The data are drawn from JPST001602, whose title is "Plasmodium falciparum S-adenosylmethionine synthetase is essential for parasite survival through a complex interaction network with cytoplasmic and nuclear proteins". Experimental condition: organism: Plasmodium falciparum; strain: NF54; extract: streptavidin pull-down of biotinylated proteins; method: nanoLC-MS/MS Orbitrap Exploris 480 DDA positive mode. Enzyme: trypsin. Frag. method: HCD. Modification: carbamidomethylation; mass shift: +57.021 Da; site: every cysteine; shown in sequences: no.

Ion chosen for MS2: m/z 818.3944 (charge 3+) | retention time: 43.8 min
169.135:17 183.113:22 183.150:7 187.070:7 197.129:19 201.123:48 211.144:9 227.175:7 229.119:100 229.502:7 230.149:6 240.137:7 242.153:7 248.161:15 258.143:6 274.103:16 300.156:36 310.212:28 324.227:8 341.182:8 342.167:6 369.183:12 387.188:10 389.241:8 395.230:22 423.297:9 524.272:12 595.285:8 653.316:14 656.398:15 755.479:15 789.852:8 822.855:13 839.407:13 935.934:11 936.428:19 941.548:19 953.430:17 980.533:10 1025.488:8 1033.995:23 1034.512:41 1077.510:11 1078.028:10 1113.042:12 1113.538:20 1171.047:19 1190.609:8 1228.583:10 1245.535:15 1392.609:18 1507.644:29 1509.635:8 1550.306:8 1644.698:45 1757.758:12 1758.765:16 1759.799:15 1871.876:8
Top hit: IDASPVLLHDFYENWEEFTK
How sure: near certain
Elemental formula: C115H161N25O35; Calculated monoisotopic mass: 2452.1587 Da; Intensity explained: 67%; Bond coverage: 14 of 19; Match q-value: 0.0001; Stretches of unproven order: I1-D2, P5-V6, Y12-E13, T19-K20
Fragment assignments: 248.161 (y2) | 395.230 (y3) | 524.272 (y4) | 653.316 (y5) | 839.407 (y6) | 953.430 (y7) | 1245.535 (y9) | 1392.609 (y10) | 1507.644 (y11) | 1644.698 (y12) | 822.855 (y12(2+)) | 935.934 (y14(2+)) | 1033.995 (y16(2+)) | 1077.510 (y17(2+)) | 1113.042 (y18(2+)) | 229.119 (b2) | 300.156 (b3) | 387.188 (b4) | 230.149 (y2-H2O) | 1025.488 (y16-NH3(2+)) | 369.183 (b4-H2O) | 1190.609 (b11-H2O) | 201.123 (a2) | 169.135 (internal-PV-CO) | 187.070 (internal-DA) | 197.129 (internal-PV) | 227.175 (internal-LL) | 274.103 (internal-DAS) | 310.212 (internal-PVL) | 423.297 (internal-PVLL) | 936.428 (y14(2+) iso1) | 1113.538 (y18(2+) iso1)